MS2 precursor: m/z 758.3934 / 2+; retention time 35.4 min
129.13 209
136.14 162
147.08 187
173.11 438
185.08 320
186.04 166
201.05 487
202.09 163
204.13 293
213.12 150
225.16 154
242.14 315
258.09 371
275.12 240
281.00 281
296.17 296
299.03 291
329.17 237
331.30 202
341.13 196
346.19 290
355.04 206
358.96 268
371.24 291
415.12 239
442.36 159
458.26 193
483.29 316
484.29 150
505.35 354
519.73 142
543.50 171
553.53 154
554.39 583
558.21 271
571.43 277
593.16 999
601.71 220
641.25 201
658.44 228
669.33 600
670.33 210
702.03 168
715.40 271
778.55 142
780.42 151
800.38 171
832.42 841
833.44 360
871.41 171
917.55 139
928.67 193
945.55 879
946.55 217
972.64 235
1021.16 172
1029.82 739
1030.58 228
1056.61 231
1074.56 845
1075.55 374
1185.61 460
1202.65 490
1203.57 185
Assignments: y1 +K (147.08); y2 +G (204.13); y3 +A (275.12); y4 +A (346.19); y5 +H (483.29); y6 +A (554.39); y7 +D (669.33); y8 +Y (832.42); y9 +L (945.55); y10 +E (1074.56); y11 +Q (1202.65); y12++ +I (658.44); y13++ +S (702.03); b2 +IS (201.05); b4 +IQ (442.36); b5 +E (571.43); y1-H2O (129.13); y4-NH3 (329.17); y11-NH3 (1185.61); b3-H2O (296.17); a2 (173.11); imm Y (136.14); y7 isotope (670.33); y8 isotope (833.44); y9 isotope (946.55); y10 isotope (1075.55); y11 isotope (1203.57)
Leading candidate: ISIQELYDAHAAGK
Estimated probability: 99%
Molecular formula: C67H106N18O22
Monoisotopic mass: 1514.7729 Da
Matched intensity: 52%
Backbone bonds with an ion: 13 of 13
Protein's organism: Ruminiclostridium cellulolyticum
Order not fixed by the main ion series: none

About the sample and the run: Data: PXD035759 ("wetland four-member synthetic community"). The sample: organism: Ruminiclostridium cellulolyticum + Desulfovibrio vulgaris + Methanospirillum hungatei + Methanosaeta concilii; strain: H10 + Hildenborough + JF-1 + GP6; material: cells (quad-culture cell pellet); medium: modified VM medium with 10 g/L cellulose. The sample was digested using trypsin. Instrument used: LTQ Orbitrap Elite. Fragmentation used: HCD. Expect fragment mass errors of up to 0.5 m/z.